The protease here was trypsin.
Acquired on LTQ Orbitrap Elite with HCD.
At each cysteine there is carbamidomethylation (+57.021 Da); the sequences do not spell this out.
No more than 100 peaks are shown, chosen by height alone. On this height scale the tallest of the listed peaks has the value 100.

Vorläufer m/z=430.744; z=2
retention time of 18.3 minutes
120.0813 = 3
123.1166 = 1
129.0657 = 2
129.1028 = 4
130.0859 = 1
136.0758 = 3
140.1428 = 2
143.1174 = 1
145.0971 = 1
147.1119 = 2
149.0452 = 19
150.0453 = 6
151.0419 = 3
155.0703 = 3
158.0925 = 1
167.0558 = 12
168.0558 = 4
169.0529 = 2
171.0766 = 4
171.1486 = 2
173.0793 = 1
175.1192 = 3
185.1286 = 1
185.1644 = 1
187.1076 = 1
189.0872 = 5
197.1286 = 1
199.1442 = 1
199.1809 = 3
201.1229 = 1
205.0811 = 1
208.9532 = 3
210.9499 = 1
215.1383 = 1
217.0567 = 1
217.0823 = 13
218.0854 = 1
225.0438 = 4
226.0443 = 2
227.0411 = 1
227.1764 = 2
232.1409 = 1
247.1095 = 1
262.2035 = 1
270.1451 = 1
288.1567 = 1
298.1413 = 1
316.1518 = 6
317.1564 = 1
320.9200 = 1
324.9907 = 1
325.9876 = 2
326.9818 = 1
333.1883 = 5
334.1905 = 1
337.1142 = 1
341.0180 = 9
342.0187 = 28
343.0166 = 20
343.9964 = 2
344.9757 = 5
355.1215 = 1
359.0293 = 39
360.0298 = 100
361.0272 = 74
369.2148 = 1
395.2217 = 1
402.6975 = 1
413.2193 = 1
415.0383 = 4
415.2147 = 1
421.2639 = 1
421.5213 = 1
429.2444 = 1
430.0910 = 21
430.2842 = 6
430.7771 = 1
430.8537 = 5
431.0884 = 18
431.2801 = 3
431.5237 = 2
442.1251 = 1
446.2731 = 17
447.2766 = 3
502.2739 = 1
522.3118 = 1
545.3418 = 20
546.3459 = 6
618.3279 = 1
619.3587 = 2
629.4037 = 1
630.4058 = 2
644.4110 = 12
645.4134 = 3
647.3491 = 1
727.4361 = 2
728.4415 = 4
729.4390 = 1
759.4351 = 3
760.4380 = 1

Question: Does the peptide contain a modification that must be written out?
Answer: Nope.

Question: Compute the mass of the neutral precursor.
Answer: The neutral mass is 859.473 Da, from (m/z − 1.00728) × 2.

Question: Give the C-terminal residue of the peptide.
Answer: It is arginine (R).

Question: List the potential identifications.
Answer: TDVVITGR
Estimated probability: 0.99
Next best: nothing close

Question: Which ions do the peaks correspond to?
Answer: y1-NH3 (158.0925) | y1 (175.1192) | a2 (189.0872) | b2 (217.0823) | b2 isotope (218.0854) | y2 (232.1409) | a3 (288.1567) | b3-H2O (298.1413) | b3 (316.1518) | b3 isotope (317.1564) | y3 (333.1883) | y3 isotope (334.1905) | y4 (446.2731) | y4 isotope (447.2766) | y5 (545.3418) | y5 isotope (546.3459) | y6 (644.4110) | y6 isotope (645.4134) | y7 (759.4351) | y7 isotope (760.4380)

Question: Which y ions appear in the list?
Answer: y1, y2, y3, y4, y5, y6 and y7.